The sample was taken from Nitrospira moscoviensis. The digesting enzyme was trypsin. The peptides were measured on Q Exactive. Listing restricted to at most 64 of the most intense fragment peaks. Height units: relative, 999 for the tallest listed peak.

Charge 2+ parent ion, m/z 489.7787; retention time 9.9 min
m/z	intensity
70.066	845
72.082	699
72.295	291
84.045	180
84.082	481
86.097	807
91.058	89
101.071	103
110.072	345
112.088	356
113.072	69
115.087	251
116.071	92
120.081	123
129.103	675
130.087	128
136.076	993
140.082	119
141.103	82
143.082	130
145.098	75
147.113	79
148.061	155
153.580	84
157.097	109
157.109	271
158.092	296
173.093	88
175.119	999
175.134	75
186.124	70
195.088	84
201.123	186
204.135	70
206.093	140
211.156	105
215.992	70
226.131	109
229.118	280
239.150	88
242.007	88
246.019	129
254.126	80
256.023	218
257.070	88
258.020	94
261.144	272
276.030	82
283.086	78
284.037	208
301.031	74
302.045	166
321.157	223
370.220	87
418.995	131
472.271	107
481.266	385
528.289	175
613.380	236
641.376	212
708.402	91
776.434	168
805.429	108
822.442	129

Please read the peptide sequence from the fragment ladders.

With m/z 489.7787 and charge 2+, the precursor has a neutral mass of 977.543 Da.

Take water plus a proton (19.018) as the start and read the y series from the C-terminus:
y1 175.119: +156.101 = R
y(n) 708.402: +533.283 = an unresolved gap
y(n) 822.442: +114.040 = N
Interval from the last y ion to the full peptide (MH+): 156.11 = R

b-ion series, N-terminus onward, starting at 1.007 (a proton):
b(n) 528.289: +527.282 = an unresolved gap
b(n) 641.376: +113.087 = L/I
Delta mass, final b ion to full peptide (MH+ minus water): 319.16 = a gap that may be R + Y (this step gives no order)

From b 528.289, y 708.402 and the neutral mass: 257.13 = a gap that may be A + W, or E + K, or R + T (this step gives no order)
From b 641.376, y 175.119 and the neutral mass: 163.06 = Y

These steps get as far as RN<257.13>LYR, leaving the gaps open. Each L may be isoleucine.

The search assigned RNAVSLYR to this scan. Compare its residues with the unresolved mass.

257.13: AVS, 257.138 by calculation
Whole peptide: calculated 977.541 Da, measured 977.543.

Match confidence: high
Peak assignments:
m/z 72.08: imm V
m/z 86.10: imm L/I
m/z 112.09: imm R-NH3
m/z 136.08: imm Y
m/z 157.11: y1-H2O
m/z 158.09: y1-NH3
m/z 175.12: y1
m/z 254.13: b2-NH3
m/z 261.14: y4-NH3++
m/z 321.16: y2-NH3
m/z 481.27: parent-NH3++
m/z 528.29: b5
m/z 613.38: a6
m/z 641.38: b6
m/z 708.40: y6
m/z 805.43: y7-NH3
m/z 822.44: y7